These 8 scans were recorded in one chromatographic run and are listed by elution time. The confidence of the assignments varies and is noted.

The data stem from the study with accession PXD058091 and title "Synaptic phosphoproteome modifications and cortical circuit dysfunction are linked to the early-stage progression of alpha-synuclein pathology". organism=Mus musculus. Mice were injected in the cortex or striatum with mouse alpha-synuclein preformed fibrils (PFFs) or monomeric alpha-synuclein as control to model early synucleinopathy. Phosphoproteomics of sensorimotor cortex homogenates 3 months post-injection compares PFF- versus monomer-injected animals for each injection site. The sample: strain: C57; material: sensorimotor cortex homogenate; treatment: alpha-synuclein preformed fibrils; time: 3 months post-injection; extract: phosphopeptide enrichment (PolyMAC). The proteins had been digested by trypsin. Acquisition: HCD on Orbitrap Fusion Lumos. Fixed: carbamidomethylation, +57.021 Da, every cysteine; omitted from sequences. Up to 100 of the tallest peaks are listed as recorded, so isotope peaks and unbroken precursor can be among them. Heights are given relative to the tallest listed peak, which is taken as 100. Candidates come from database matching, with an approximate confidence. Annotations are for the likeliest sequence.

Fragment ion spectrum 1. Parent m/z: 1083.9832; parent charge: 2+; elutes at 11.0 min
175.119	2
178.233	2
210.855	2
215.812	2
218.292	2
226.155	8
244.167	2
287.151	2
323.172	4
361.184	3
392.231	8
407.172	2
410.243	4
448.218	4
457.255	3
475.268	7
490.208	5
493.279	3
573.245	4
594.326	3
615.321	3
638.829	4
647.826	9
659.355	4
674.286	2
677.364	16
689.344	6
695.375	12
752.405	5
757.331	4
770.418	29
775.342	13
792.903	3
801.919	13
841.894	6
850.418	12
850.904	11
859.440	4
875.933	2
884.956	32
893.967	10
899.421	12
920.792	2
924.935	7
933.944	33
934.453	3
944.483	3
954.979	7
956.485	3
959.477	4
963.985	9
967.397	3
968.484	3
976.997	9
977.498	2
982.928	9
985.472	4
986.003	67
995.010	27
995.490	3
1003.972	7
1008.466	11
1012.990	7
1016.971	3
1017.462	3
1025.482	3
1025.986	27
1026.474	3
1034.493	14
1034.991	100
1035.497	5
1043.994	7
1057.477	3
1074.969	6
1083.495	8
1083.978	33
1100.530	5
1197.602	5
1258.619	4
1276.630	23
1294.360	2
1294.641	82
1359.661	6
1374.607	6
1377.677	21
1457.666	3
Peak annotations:
mz,ion
175.119,y1
226.155,internal PK
361.184,y3
407.172,internal PKT(ph)
410.243,internal PPKS
448.218,y4
490.208,internal PS(ph)PK
594.326,b6-H3PO4
638.829,y13-H2O(2+)
647.826,y13(2+)
674.286,b6-H2O
689.344,y14-H3PO4(2+)
752.405,y7-H2O
770.418,y7
775.342,b7-H3PO4
801.919,y16-H3PO4(2+)
841.894,y16-H2O(2+)
850.904,y16(2+)
933.944,y18-H3PO4(2+)
934.453,y18-H3PO4(2+)+i
956.485,y9
982.928,y18(2+)
1026.474,b10-H3PO4
1034.991,precursor-H3PO4(2+)
1035.497,precursor-H3PO4(2+)+i
1074.969,precursor-H2O(2+)
1083.978,precursor(2+)
1100.530,y11
1197.602,y12
1276.630,y13-H2O
1294.641,y13
1377.677,y14-H3PO4
1457.666,y14-H2O
What it could be: {"TTPS(ph)PKT(ph)PPGSGEPPKSGER": "highly likely, 95%"}
PTMs: phosphorylation on S4 and phosphorylation on T7 | Chemical formula: C85H141N25O37P2 | Mass error: +5.7 ppm | Cleavages seen: 10 of 19

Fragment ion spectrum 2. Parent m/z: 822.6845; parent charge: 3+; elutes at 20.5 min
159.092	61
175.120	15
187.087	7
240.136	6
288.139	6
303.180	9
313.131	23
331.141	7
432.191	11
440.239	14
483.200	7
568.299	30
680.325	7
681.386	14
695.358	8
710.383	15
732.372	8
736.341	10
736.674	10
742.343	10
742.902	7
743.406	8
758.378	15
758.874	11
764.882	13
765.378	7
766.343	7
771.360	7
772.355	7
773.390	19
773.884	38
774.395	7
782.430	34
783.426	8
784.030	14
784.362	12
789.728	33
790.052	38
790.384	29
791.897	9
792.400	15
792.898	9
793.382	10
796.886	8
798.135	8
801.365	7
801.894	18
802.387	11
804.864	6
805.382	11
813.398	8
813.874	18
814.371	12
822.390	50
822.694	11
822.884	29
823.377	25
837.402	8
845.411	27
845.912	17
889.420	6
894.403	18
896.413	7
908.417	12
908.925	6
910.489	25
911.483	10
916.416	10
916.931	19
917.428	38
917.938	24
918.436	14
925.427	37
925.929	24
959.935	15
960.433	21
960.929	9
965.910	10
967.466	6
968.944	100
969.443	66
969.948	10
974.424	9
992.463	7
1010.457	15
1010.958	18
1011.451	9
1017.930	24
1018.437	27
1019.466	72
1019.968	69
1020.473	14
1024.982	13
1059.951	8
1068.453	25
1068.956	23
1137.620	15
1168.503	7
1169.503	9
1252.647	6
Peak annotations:
mz,ion
159.092,W immonium
175.120,y1
303.180,y2
313.131,b3-H2O
331.141,b3
432.191,b4
440.239,y3
568.299,y4
681.386,y5
695.358,y11(2+)
758.378,y13-H3PO4(2+)
758.874,y13-H3PO4(2+)+i
782.430,y6
783.426,y6+i
801.894,y14-H3PO4(2+)
845.411,y15-H3PO4(2+)
845.912,y15-H3PO4(2+)+i
894.403,y15(2+)
910.489,y7
925.427,y16-H3PO4(2+)
925.929,y16-H3PO4(2+)+i
965.910,y16-NH3(2+)
968.944,y17-H3PO4(2+)
969.443,y17-H3PO4(2+)+i
969.948,y17-H3PO4(2+)+2i
974.424,y16(2+)
1017.930,y17(2+)
1018.437,y17(2+)+i
1019.466,y18-H3PO4(2+)
1019.968,y18-H3PO4(2+)+i
1020.473,y18-H3PO4(2+)+2i
1059.951,y18-NH3(2+)
1068.453,y18(2+)
1068.956,y18(2+)+i
1137.620,y9
1252.647,y10
What it could be: {"GSWTSCSSGS(ph)HDNIQTIQHQR": "highly likely, 90%", "GSWTSCSS(ph)GSHDNIQTIQHQR": "less likely, 5%"}
PTMs: phosphorylation on S10 | Chemical formula: C96H149N34O39PS | Mass error: +5.6 ppm | Cleavages seen: 14 of 20

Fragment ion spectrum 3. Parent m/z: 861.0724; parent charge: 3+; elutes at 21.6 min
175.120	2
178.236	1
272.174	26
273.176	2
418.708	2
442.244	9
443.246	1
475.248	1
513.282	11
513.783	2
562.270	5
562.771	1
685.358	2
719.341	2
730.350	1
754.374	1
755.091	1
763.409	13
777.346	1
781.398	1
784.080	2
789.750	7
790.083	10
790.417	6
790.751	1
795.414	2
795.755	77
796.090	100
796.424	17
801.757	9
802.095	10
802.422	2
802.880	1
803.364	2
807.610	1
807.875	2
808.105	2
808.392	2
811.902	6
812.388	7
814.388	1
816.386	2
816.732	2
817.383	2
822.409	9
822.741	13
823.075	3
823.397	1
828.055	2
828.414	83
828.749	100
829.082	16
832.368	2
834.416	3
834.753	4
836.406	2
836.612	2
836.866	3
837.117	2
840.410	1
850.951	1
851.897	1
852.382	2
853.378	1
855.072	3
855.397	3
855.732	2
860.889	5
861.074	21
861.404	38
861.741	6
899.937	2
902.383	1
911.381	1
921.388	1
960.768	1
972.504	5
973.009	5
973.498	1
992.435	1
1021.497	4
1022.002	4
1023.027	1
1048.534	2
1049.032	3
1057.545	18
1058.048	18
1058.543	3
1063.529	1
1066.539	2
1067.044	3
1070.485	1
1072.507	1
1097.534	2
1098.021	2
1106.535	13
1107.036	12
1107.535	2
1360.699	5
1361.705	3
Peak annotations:
mz,ion
175.120,y1
272.174,y2
273.176,y2+i
418.708,b8(2+)
442.244,b4
443.246,b4+i
475.248,b9(2+)
513.282,y10-H3PO4(2+)
513.783,y10-H3PO4(2+)+i
562.270,y10(2+)
562.771,y10(2+)+i
685.358,y7-H3PO4
828.414,precursor-H3PO4(3+)
828.749,precursor-H3PO4(3+)+i
829.082,precursor-H3PO4(3+)+2i
836.406,b8
850.951,b16-H3PO4(2+)
855.072,precursor-H2O(3+)
861.074,precursor(3+)
861.404,precursor(3+)+i
861.741,precursor(3+)+2i
899.937,b16(2+)
1021.497,y19-H3PO4(2+)
1022.002,y19-H3PO4(2+)+i
1023.027,b20-H3PO4(2+)
1070.485,y19(2+)
1106.535,b21-H3PO4(2+)
1107.036,b21-H3PO4(2+)+i
1107.535,b21-H3PO4(2+)+2i
1360.699,b13-H3PO4
1361.705,b13-H3PO4+i
What it could be: {"ARVDHGAEIITQS(ph)PSRSSVAS(ph)PR": "more likely than not, 80%"}

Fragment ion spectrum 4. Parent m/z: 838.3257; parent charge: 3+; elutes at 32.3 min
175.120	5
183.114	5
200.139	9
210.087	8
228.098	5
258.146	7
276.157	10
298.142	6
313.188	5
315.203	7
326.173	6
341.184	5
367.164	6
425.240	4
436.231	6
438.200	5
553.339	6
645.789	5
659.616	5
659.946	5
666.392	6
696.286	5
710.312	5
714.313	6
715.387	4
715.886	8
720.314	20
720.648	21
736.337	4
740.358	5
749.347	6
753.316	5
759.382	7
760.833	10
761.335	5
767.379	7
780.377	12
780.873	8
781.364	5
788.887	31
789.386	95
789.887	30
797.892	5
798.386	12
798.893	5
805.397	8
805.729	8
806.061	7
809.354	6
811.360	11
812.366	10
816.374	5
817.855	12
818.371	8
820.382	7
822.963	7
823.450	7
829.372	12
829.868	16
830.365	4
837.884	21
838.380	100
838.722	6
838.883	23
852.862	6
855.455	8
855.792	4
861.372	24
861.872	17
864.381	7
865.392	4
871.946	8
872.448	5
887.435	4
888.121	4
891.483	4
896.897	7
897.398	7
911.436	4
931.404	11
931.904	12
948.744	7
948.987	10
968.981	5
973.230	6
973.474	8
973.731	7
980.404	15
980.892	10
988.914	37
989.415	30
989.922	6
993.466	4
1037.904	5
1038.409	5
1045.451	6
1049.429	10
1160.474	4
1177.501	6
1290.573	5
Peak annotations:
mz,ion
228.098,b3-H3PO4
258.146,y2-H2O
276.157,y2
341.184,b4-H3PO4
645.789,y11(2+)
696.286,y6
710.312,y12(2+)
760.833,y13(2+)
761.335,y13(2+)+i
809.354,y14-NH3(2+)
817.855,y14(2+)
852.862,y15-NH3(2+)
861.372,y15(2+)
861.872,y15(2+)+i
896.897,y16(2+)
897.398,y16(2+)+i
931.404,y17-H3PO4(2+)
931.904,y17-H3PO4(2+)+i
980.404,y17(2+)
988.914,y18-H3PO4(2+)
989.415,y18-H3PO4(2+)+i
989.922,y18-H3PO4(2+)+2i
1037.904,y18(2+)
1038.409,y18(2+)+i
1045.451,y19-H3PO4(2+)
1049.429,y9
1160.474,y10-NH3
1177.501,y10
1290.573,y11
What it could be: {"ASS(ph)IDS(ph)ASNTELQTHDMSSDEK": "more likely than not, 65%", "AS(ph)SIDS(ph)ASNTELQTHDMSSDEK": "less likely, 25%"}

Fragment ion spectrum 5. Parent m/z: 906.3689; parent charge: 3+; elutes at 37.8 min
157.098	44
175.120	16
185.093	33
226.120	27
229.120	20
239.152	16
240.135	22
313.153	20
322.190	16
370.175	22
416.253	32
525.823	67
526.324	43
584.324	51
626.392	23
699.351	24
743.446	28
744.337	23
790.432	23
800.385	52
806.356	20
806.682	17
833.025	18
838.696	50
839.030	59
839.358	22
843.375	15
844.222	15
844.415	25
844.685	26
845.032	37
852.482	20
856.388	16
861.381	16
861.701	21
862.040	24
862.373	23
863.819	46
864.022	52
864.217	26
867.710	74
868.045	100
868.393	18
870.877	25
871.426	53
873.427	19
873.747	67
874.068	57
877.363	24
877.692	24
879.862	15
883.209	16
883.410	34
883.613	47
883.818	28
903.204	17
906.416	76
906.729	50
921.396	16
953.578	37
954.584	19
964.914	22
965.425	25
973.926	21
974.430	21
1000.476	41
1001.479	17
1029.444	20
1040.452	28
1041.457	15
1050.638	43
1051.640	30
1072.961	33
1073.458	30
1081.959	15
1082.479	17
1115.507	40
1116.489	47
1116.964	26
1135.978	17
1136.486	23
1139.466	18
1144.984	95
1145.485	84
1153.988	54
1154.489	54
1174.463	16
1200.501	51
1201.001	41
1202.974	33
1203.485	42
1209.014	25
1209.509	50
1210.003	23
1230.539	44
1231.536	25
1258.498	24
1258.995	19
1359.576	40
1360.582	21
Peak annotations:
mz,ion
157.098,a2
175.120,y1
185.093,b2
313.153,b3
322.190,y2
370.175,b4
584.324,y4
699.351,y5
744.337,y12(2+)
800.385,y6
871.426,y7
973.926,y17-H3PO4(2+)
974.430,y17-H3PO4(2+)+i
1000.476,y8
1001.479,y8+i
1081.959,y19-H3PO4(2+)
1115.507,y9
1153.988,y21-H3PO4(2+)
1154.489,y21-H3PO4(2+)+i
1174.463,y20(2+)
1202.974,y21(2+)
1203.485,y21(2+)+i
1230.539,y10
1231.536,y10+i
1258.498,y22-NH3(2+)
1258.995,y22-NH3(2+)+i
1359.576,y11
1360.582,y11+i
What it could be: {"SPQGSSESTSS(ph)DKEDDEATDYVFR": "less likely, 35%", "SPQGSSES(ph)TSSDKEDDEATDYVFR": "less likely, 30%", "SPQGSSESTS(ph)SDKEDDEATDYVFR": "less likely, 20%", "SPQGSSEST(ph)SSDKEDDEATDYVFR": "less likely, 15%"}

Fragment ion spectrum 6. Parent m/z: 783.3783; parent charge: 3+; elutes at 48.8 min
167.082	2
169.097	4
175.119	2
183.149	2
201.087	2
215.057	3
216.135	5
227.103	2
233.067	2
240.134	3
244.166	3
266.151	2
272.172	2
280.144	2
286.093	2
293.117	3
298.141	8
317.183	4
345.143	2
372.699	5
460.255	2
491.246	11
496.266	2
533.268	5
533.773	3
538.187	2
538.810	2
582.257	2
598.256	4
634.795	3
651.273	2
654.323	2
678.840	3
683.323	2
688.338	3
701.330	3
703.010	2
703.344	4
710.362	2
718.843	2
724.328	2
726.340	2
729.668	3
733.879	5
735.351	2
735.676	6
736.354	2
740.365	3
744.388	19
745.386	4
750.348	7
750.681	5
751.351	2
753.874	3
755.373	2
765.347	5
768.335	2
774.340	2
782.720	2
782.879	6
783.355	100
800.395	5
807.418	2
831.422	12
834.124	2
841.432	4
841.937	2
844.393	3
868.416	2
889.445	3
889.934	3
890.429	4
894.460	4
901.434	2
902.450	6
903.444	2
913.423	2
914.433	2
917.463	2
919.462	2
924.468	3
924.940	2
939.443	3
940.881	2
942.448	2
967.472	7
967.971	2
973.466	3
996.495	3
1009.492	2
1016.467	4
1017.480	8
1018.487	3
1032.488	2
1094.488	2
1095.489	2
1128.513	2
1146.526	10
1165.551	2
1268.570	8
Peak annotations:
mz,ion
175.119,y1
216.135,b2
317.183,b3
372.699,y6(2+)
496.266,b10-H3PO4(2+)
678.840,y12(2+)
710.362,b14-H3PO4(2+)
744.388,y6
745.386,y6+i
750.348,b14-H2O(2+)
753.874,b15-H3PO4(2+)
831.422,y7
894.460,b9-H3PO4
902.450,y8
967.472,y18-H3PO4(2+)
967.971,y18-H3PO4(2+)+i
1016.467,y18(2+)
1017.480,y9
1018.487,y9+i
1128.513,y10-H2O
1146.526,y10
What it could be: {"SKTPPSNLS(ph)PIEDASPTEELR": "more likely than not, 75%", "SKTPPS(ph)NLSPIEDASPTEELR": "less likely, 25%"}

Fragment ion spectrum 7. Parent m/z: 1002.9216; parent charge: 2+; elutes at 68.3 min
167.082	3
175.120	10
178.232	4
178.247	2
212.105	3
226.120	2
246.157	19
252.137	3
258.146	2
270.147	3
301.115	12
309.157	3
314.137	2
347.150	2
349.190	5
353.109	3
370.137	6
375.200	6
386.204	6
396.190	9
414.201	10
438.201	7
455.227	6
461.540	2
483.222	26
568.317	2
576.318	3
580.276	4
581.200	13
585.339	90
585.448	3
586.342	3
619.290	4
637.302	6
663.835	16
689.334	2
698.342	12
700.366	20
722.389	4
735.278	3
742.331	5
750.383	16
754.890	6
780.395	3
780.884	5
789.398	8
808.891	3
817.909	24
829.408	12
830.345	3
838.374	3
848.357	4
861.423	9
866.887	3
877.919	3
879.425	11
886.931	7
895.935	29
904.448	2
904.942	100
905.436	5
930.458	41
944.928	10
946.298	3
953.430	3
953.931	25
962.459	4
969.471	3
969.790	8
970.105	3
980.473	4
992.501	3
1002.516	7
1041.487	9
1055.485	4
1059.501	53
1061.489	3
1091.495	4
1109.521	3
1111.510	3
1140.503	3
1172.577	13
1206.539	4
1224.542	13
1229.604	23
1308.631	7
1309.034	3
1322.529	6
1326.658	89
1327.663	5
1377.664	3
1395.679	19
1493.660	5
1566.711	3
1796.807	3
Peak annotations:
mz,ion
175.120,y1
246.157,y2
301.115,b4-H3PO4
375.200,y3
414.201,b5-H3PO4
568.317,y5-NH3
581.200,b6-H3PO4
585.339,y5
586.342,y5+i
663.835,y12(2+)
698.342,y13-H3PO4(2+)
700.366,y6
735.278,b8-H3PO4
754.890,y14-H3PO4(2+)
829.408,y7
848.357,b9-H3PO4
930.458,y8
953.931,precursor-H3PO4(2+)
1041.487,y9-H2O
1059.501,y9
1172.577,y10
1229.604,y11
1322.529,b13-H3PO4
1326.658,y12
1327.663,y12+i
1395.679,y13-H3PO4
1493.660,y13
What it could be: {"SSGS(ph)LS(ph)PGLETEDPLEAR": "more likely than not, 65%", "S(ph)SGSLS(ph)PGLETEDPLEAR": "less likely, 20%", "SS(ph)GSLS(ph)PGLETEDPLEAR": "less likely, 15%"}

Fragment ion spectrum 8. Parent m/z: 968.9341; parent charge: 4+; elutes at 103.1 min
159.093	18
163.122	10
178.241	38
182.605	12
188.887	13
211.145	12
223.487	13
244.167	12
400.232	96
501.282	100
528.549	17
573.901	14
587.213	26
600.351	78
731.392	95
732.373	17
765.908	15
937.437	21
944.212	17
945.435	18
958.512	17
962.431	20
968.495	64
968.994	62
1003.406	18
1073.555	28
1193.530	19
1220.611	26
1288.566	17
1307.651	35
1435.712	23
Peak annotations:
mz,ion
159.093,W immonium
211.145,internal IP
400.232,y4
501.282,y5
587.213,internal PACEE
600.351,y6
731.392,y7
958.512,y9
1003.406,b9
1073.555,y10
1220.611,y11
1307.651,y12
1435.712,y13
What it could be: {"TDIPACEESPT(ph)PTLEEVCAWAQSFDNLMVTPAGR": "about even, 60%", "TDIPACEESPTPT(ph)LEEVCAWAQSFDNLMVTPAGR": "less likely, 15%", "TDIPACEES(ph)PTPTLEEVCAWAQSFDNLMVTPAGR": "less likely, 15%"}